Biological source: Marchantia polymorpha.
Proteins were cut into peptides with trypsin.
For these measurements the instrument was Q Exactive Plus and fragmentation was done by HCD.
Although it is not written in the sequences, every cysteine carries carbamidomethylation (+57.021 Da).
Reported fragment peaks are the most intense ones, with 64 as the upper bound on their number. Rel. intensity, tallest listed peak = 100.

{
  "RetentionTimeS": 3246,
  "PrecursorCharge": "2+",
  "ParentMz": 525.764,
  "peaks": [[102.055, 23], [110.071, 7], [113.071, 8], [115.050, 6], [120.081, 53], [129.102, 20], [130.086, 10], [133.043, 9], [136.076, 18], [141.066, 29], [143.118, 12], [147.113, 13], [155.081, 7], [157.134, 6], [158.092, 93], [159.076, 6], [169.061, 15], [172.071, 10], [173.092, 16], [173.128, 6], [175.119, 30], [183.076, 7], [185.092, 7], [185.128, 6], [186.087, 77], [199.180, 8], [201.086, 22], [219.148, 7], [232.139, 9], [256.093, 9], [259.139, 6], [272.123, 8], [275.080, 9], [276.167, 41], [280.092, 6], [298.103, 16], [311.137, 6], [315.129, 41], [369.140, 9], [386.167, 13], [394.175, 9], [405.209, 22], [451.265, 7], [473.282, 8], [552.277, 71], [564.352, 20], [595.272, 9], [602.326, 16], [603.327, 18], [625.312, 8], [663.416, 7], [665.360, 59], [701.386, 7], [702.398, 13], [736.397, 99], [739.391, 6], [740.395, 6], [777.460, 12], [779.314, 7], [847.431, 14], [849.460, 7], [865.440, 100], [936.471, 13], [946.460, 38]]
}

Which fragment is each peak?
175.119 y1, 276.167 y2, 405.209 y3, 552.277 y4, 665.360 y5, 736.397 y6, 865.440 y7, 936.471 y8, 186.087 b2, 315.129 b3, 386.167 b4, 259.139 y2-NH3, 847.431 y7-H2O, 169.061 b2-NH3, 298.103 b3-NH3, 369.140 b4-NH3, 158.092 a2, 157.134 internal AL-CO, 173.092 internal AE-CO, 183.076 internal AE-H2O, 185.128 internal AL, 201.086 internal AE, 272.123 internal AEA, 102.055 E immonium, 120.081 F immonium

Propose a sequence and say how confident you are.
1. NAEALFETR, probability 99%
Another precursor seems to contribute: CNNVLYLR (2+, m/z 526.27): 275.080 b2, 451.265 y3, 564.352 y4, 663.416 y5, 777.460 y6